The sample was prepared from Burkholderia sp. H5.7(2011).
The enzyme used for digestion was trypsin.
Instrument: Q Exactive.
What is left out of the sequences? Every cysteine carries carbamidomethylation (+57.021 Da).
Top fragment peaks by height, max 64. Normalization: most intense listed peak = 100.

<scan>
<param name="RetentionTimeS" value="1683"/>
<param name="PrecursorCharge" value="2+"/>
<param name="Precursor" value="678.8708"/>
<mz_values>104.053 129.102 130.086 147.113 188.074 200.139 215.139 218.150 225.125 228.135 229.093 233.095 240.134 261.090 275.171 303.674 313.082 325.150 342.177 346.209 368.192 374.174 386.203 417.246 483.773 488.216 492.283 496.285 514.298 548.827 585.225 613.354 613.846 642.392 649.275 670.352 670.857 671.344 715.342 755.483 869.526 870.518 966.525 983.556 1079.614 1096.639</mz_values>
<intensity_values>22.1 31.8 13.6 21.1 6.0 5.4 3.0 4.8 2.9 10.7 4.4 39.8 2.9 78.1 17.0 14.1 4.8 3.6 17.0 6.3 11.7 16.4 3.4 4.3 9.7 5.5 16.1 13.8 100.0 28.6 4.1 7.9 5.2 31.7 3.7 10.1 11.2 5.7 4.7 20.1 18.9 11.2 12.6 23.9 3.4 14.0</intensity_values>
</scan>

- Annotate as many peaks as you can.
  147.113 (y1 +K); 218.150 (y2 +A); 275.171 (y3 +G); 346.209 (y4 +A); 417.246 (y5 +A); 514.298 (y6 +P); 642.392 (y7 +K); 755.483 (y8 +L); 869.526 (y9 +N); 983.556 (y10 +N); 492.283 (y10^2+); 1096.639 (y11 +L); 548.827 (y11^2+); 613.354 (y12^2+ +E); 261.090 (b2 +ME); 374.174 (b3 +L); 488.216 (b4 +N); 715.342 (b6 +NL); 129.102 (y1-H2O); 130.086 (y1-NH3); 200.139 (y2-H2O); 966.525 (y10-NH3); 483.773 (y10-NH3^2+); 1079.614 (y11-NH3); 585.225 (b5-NH3); 233.095 (a2); 670.352 (parent-NH3^2+); 228.135 (int(LN)); 229.093 (int(NN)); 240.134 (int(PAA)); 342.177 (int(LNN)); 368.192 (int(PAAGA)); 104.053 (immonium M); 670.857 (parent-NH3^2+ iso1)

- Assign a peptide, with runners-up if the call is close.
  {"MELNNLKPAAGAK": "99%"}

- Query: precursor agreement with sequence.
  That is an error of +2.9 ppm, since the calculated m/z is 678.8688.

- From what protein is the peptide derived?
  Large ribosomal subunit protein uL15 (rplO, A0A095FSQ0, Burkholderia cepacia), residues 1 to 13 (other genes whose proteins hold it: 1).

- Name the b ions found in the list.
  b2, b3, b4 and b6.